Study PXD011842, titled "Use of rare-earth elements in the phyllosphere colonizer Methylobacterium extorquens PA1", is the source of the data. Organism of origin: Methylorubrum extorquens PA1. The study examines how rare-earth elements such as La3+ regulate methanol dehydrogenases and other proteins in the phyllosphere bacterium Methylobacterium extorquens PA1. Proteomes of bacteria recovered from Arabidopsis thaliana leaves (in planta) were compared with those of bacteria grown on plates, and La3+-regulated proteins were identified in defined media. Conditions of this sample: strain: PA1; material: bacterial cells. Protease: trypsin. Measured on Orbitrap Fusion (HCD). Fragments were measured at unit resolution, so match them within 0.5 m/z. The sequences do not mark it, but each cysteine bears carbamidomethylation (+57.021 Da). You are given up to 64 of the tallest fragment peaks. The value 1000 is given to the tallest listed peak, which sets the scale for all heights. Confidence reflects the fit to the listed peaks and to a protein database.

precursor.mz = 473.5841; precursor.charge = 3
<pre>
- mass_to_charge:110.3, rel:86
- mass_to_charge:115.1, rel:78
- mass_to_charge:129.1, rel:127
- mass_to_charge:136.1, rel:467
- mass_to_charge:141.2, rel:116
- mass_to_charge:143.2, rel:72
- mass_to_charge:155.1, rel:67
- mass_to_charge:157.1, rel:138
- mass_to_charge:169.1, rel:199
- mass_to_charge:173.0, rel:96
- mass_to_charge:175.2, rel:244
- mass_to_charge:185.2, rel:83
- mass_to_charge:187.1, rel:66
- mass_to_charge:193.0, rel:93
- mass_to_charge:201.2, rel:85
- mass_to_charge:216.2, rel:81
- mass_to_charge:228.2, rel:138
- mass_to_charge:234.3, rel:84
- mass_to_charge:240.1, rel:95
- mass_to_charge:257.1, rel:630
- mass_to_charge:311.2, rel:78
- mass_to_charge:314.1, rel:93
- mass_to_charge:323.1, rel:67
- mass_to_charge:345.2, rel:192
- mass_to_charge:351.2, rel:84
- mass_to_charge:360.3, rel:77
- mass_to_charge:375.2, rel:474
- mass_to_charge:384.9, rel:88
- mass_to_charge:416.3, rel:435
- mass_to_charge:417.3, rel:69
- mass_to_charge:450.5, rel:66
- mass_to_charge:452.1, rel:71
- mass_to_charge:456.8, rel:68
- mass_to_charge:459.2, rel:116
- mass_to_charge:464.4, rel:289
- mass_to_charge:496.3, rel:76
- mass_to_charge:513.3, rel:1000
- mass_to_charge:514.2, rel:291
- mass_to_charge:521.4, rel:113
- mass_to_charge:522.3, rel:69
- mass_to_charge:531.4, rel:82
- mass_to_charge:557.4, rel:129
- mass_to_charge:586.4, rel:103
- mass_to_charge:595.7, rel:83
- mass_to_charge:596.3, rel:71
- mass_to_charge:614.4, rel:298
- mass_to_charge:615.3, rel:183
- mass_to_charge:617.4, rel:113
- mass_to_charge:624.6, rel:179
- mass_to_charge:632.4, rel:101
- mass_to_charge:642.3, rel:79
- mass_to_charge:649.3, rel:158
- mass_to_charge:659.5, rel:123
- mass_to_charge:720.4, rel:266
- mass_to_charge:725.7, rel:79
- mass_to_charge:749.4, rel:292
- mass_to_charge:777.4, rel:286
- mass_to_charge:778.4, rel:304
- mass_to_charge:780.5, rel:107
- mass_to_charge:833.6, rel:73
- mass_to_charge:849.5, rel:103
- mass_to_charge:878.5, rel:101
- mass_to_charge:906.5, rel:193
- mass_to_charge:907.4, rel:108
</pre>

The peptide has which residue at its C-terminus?
Arginine (R).

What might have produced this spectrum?
SLREAGYEPAAVR
Conf.: very high

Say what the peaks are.
y1 +R: 175.2
y3 +AV: 345.2
y4 +A: 416.3
y5 +P: 513.3
y6 +E: 642.3
b2 +SL: 201.2
b5 +REA: 557.4
b6 +G: 614.4
b7 +Y: 777.4
b8 +E: 906.5
y1-H2O: 157.1
y5-NH3: 496.3
b6-H2O: 596.3
y5++ or y2-NH3: 257.1
Imm-Y: 136.1
y4 isotope: 417.3
y5 isotope: 514.2
b8 isotope: 907.4

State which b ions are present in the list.
b2, b5, b6, b7 and b8.

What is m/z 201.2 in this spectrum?
m/z 201.2, ion b2, the first 2 residues (SL), charge 1+.

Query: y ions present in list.
y1, y3, y4, y5 and y6.